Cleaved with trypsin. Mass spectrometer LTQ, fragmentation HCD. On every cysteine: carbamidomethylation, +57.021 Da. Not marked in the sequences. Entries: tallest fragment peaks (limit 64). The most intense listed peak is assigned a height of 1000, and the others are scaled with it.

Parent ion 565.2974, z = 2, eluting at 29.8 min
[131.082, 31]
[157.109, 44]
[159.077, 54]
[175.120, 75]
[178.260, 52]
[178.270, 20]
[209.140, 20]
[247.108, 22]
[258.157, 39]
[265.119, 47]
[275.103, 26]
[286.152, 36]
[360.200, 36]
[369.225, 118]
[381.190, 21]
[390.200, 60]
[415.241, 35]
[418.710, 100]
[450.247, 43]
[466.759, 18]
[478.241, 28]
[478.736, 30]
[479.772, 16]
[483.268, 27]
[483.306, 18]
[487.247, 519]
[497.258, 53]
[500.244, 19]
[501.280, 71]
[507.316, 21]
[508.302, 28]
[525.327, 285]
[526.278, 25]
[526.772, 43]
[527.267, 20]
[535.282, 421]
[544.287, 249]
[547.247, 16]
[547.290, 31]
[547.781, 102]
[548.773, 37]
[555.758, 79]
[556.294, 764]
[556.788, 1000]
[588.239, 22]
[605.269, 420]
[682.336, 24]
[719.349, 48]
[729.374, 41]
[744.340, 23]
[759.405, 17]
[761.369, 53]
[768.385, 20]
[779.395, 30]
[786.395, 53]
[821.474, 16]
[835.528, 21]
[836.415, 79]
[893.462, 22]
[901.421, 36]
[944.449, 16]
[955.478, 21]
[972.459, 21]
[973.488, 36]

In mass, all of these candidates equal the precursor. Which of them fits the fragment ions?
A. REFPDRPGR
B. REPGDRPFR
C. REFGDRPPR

The answer is C, REFGDRPPR. Count the b and y ions that match: 6 for A, 6 for B and 11 for C.

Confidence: 99%
Peak identities:
mz,ion
157.109,y1-H2O+
175.120,y1+
258.157,a2+
286.152,b2+
369.225,y3+
381.190,b6++
478.241,b8++
478.736,y8-NH3++
487.247,y8++
507.316,y4-H2O+
508.302,y4-NH3+
525.327,y4+
556.294,parent-H2O++
556.788,parent-NH3++
588.239,b5-NH3+
605.269,b5+
744.340,b6-NH3+
761.369,b6+
955.478,b8+
973.488,y8+